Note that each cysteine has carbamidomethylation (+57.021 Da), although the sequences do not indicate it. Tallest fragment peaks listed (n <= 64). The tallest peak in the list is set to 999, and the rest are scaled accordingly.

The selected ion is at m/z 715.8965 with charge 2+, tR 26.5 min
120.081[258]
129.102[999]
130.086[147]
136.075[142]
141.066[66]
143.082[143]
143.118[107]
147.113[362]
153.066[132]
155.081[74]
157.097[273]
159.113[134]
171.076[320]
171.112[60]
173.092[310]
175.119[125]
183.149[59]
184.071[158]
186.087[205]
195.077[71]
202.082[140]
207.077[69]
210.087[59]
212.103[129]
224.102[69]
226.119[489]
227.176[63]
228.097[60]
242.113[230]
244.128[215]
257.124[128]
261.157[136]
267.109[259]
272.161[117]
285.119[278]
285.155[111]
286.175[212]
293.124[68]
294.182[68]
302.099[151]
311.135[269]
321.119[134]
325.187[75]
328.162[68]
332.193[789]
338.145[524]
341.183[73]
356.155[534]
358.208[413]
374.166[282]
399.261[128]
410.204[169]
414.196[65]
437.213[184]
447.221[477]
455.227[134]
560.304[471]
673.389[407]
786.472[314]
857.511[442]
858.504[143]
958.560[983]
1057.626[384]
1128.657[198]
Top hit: no reliable match
Precursor neutral mass: 1429.778 Da

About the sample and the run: The digesting enzyme was trypsin. MS/MS acquired on Q Exactive.